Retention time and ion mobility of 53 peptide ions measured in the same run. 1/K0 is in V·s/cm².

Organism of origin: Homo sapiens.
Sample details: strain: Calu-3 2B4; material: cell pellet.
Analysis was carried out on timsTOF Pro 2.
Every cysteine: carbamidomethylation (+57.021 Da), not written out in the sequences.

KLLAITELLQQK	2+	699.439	41.3	1.029
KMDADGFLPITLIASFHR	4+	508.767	50.2	0.851
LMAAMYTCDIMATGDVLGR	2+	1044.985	48.0	1.235
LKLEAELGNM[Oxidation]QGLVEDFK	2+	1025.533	40.6	1.208
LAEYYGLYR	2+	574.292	32.3	0.922
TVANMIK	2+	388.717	16.8	0.745
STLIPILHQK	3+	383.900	30.4	0.742
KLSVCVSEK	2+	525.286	13.5	0.893
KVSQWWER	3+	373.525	21.5	0.685
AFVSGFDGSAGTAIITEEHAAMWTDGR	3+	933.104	46.0	1.044
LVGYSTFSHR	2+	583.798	21.3	0.921
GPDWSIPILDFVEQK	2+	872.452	55.3	1.093
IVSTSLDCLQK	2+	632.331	28.0	0.951
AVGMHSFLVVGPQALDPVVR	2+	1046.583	45.8	1.229
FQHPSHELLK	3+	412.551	14.2	0.785
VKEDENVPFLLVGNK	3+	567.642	38.3	0.857
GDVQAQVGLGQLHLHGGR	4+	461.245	28.2	0.791
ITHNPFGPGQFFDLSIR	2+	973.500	46.0	1.162
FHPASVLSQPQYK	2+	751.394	25.7	1.023
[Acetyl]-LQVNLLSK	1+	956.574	29.0	1.198
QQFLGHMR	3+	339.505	15.5	0.705
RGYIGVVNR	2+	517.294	15.5	0.864
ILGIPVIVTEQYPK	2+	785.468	47.1	1.091
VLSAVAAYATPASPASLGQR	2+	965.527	38.7	1.175
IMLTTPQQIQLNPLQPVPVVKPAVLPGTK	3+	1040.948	49.0	1.224
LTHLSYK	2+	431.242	11.7	0.780
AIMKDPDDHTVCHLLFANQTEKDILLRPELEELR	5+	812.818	43.6	1.065
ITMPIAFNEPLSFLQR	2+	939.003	53.3	1.149
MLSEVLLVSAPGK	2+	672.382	41.3	1.035
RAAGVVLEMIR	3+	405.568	31.3	0.749
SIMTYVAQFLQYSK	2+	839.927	54.6	1.089
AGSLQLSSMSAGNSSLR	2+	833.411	31.8	1.066
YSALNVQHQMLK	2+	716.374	24.7	1.032
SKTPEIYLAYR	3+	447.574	28.1	0.771
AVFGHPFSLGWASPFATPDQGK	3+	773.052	47.5	1.029
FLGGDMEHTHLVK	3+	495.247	25.3	0.805
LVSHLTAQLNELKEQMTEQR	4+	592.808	38.3	0.841
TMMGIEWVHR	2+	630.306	34.0	0.962
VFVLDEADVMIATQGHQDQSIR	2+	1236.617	44.6	1.489
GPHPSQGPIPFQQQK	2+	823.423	20.7	1.059
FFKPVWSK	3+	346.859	28.5	0.718
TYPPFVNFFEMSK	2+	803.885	51.4	1.065
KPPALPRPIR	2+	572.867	16.7	0.889
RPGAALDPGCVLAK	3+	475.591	26.8	0.809
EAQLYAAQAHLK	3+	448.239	21.0	0.790
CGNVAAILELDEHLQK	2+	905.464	40.5	1.198
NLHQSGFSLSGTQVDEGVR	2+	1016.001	30.1	1.173
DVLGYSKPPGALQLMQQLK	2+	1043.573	45.2	1.218
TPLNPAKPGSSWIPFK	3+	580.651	38.7	0.940
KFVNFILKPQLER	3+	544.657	35.0	0.872
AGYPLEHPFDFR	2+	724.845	37.8	1.019
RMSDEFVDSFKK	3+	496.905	24.8	0.831
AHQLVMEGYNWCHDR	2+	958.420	26.0	1.198